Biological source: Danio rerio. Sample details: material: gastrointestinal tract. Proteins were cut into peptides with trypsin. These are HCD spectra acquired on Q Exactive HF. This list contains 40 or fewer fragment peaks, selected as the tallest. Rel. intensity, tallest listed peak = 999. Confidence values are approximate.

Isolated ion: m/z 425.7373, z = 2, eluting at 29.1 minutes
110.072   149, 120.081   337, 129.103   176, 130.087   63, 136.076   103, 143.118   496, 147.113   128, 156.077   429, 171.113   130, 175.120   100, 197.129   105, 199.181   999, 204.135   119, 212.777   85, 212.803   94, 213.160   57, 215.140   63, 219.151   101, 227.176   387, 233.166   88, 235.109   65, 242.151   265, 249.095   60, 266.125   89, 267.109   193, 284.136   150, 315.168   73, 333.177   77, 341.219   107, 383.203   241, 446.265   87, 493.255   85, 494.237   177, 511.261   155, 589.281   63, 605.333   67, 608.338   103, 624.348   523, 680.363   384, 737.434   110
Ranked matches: {"AVSFLEGK": "98%"}
PTMs: none | Theoretical neutral mass: 849.4596 Da | Precursor error: +0.5 ppm | Intensity explained: 28% | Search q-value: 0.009 | From protein: Complement C3a.1 precursor (c3a.1, A0A8M1P7C1) | Location: 1154-1161 | Taxon: Danio rerio | Order not fixed by the main ion series: A1-V2, S3-F4
Interpreted peaks:
- y1, 147.113
- y2, 204.135
- y3, 333.177
- y4, 446.265
- y6, 680.363
- b2, 171.113
- y1-18, 129.103
- y1-17, 130.087
- y3-18, 315.168
- a2, 143.118
- immonium F, 120.081